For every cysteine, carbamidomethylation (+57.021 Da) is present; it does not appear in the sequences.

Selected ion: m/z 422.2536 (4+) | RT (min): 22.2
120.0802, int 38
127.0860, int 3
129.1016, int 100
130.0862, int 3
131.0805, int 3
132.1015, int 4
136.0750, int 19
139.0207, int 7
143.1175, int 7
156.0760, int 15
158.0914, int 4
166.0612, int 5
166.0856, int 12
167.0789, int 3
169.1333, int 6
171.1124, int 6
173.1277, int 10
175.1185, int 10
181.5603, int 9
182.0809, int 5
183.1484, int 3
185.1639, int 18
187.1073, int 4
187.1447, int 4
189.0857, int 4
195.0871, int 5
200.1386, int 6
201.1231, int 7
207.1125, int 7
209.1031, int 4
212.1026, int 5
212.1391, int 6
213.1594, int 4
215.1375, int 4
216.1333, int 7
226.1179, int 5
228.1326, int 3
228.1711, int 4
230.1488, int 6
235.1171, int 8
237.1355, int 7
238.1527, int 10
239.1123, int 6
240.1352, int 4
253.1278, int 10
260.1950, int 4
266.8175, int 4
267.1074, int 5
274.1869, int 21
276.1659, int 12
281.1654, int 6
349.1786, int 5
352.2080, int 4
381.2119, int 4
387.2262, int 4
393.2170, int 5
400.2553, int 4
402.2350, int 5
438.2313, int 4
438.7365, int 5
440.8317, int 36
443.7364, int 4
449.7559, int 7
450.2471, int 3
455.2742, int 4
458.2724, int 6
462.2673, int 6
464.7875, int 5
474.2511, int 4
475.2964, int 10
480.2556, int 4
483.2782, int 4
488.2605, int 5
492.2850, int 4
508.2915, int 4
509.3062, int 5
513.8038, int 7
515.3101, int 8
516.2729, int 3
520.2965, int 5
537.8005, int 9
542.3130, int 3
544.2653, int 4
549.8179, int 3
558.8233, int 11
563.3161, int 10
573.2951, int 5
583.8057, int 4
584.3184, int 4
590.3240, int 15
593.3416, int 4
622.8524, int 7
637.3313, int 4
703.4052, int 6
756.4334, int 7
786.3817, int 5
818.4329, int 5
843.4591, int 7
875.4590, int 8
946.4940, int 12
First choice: LVTKAVKAGDIDAKTR
Confidence: 0.99
Other contenders: -
Chemical formula: C73H132N22O23
Precursor error: +1.0 ppm
Intensity explained: 20%
Source protein: Neurochondrin (NCDN, Q9UBB6)
Protein positions: 58-73
Precursor neutral mass: 1684.985 Da
Specificity: one end was not made by the enzyme
Ions assigned:
mz,ion
175.1185,y1
276.1659,y2
475.2964,y4
238.1527,y4++
590.3240,y5
703.4052,y6
352.2080,y6++
818.4329,y7
875.4590,y8
438.2313,y8++
946.4940,y9
537.8005,y10++
622.8524,y12++
458.2724,y13+++
213.1594,b2
756.4334,b15++
158.0914,y1-NH3
573.2951,y5-NH3
185.1639,a2
400.2553,internal VTKA

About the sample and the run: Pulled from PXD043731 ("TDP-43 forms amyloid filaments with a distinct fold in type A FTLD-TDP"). organism=Homo sapiens. The digestion used chymotrypsin. Instrument: Orbitrap Eclipse (fragmentation by HCD).